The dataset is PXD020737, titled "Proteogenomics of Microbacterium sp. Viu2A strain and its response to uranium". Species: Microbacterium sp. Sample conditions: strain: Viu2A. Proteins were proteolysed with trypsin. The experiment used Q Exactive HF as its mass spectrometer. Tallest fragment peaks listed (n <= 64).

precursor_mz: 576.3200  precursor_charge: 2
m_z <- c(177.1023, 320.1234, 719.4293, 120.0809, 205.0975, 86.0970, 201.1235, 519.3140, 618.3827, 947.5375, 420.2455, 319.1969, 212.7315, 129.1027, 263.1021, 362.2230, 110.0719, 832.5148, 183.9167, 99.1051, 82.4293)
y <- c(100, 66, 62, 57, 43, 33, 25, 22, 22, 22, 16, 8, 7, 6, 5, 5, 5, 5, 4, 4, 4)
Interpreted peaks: y3 319.1969, y4 420.2455, y5 519.3140, y6 618.3827, y7 719.4293, y8 832.5148, y9 947.5375, b2 205.0975, b3 320.1234, y1-H2O 129.1027, y2-NH3 201.1235, a2 177.1023, internal-FD 263.1021, immonium L/I 86.0970, immonium F 120.0809
Leading candidate: GFDITVVTTAK (secure, 99%)
Molecular formula: C52H86N12O17 | Monoisotopic mass: 1150.6234 Da | Intensity explained: 95% | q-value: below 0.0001 | Protein: 50S ribosomal protein L5 (rplE, A0ACD4B3S2) | Protein positions: 163-173 | Observed mass: 1150.625 Da | Stretches of unproven order: G1-F2, T9-K11